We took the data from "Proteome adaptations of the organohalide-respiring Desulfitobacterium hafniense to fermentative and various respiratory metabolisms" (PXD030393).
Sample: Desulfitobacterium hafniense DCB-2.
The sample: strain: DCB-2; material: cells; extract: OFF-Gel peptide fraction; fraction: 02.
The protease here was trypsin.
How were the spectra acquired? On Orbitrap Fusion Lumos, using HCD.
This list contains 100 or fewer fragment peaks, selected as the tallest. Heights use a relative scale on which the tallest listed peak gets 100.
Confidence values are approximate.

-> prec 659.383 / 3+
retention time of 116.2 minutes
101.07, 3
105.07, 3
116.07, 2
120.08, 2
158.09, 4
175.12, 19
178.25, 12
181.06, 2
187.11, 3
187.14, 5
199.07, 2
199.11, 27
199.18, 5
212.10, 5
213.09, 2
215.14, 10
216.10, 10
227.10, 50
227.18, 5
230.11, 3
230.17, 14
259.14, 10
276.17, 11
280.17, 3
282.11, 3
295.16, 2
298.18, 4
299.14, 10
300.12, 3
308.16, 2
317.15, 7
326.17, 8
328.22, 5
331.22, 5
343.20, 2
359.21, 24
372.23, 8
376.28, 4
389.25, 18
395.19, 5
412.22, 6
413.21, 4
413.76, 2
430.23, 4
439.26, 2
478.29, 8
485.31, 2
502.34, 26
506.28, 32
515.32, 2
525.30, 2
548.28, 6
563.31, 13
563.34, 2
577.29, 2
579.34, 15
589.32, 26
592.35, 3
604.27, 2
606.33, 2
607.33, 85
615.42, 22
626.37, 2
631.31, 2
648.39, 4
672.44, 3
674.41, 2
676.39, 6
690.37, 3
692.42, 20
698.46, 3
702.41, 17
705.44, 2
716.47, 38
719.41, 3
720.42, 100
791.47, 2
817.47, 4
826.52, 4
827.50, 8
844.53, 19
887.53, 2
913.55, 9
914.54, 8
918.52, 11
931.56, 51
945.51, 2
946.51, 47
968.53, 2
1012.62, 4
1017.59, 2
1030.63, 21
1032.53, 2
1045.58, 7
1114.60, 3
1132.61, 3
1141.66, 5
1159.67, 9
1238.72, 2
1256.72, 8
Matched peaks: 101.07 immonium Q; 120.08 immonium F; 158.09 y1-NH3; 175.12 y1; 187.11 internal-VS; 187.14 internal-TL-CO; 199.11 internal-PE-CO; 199.18 internal-LI-CO; 212.10 internal-QT-H2O; 215.14 internal-TL; 216.10 internal-SQ; 227.10 internal-PE; 227.18 internal-LI; 230.11 internal-QT; 230.17 intact tag; 259.14 y2-NH3; 276.17 y2; 299.14 internal-SQT-H2O; 308.16 internal-PEV-H2O; 317.15 internal-SQT; 326.17 internal-PEV; 328.22 internal-TLI; 331.22 a1; 343.20 internal-QTL; 359.21 b1; 372.23 y3-NH3; 389.25 y3; 413.21 internal-PEVS; 413.76 y7-H2O^2; 430.23 internal-SQTL; 439.26 internal-LPEV; 478.29 a2; 485.31 y4-NH3; 502.34 y4; 506.28 b2; 579.34 a3; 589.32 b3-H2O; 607.33 b3; 615.42 y5; 692.42 a4; 698.46 y6-H2O; 702.41 b4-H2O; 716.47 y6; 720.42 b4; 817.47 b5; 826.52 y7-H2O; 827.50 y7-NH3; 844.53 y7; 913.55 y8-H2O; 914.54 y8-NH3; 918.52 a6; 931.56 y8; 946.51 b6; 1012.62 y9-H2O; 1017.59 a7; 1030.63 y9; 1045.58 b7; 1114.60 b8-H2O; 1132.61 b8; 1141.66 y10-H2O; 1159.67 y10; 1238.72 y11-H2O; 1256.72 y11
Best match: (+229.16)-EFTLPEVSQTLILTR
ID confidence: high
PTMs: a TMT 6/10/11-plex tag on the N-terminus; Chemical formula: C87[13C]4H151N20[15N]O27; Matched intensity: 88%; Bond coverage: 14 of 14; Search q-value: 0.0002; Source protein: Precorrin-4 C11-methyltransferase (Dhaf_1298, B8G236); Taxon: Desulfitobacterium hafniense; Observed mass: 1975.127 Da; Order not shown by the fragments: none